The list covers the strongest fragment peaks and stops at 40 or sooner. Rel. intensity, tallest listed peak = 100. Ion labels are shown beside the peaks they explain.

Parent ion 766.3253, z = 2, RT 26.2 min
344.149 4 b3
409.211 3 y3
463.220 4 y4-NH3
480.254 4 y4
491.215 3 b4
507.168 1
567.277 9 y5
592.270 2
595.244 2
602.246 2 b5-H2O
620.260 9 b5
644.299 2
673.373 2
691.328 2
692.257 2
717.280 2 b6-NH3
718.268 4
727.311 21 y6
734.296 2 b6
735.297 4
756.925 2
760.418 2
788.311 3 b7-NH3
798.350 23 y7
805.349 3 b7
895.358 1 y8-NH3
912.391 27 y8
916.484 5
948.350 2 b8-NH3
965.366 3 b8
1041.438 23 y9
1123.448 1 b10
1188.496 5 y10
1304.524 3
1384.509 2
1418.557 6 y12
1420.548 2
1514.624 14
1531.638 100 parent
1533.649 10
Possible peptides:
#1 LDDFENAC[+57.0215]SAFDK [0.99]
Formula: C65H94N16O25S; Calculated monoisotopic mass: 1530.6297 Da; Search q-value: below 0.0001; Neutral mass: 1530.636 Da

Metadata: The sample was prepared from Phytophthora nicotianae. Conditions of this sample: material: zoospore flagella membrane fraction; time: zoospore stage; medium: V8 liquid medium, then 2% water agar for 7 days, zoospores released in water; extract: membrane-enriched (Mem-PER), SDS-PAGE gel band in-gel tryptic digest. Proteins were proteolysed with trypsin. Acquisition was done on timsTOF Pro.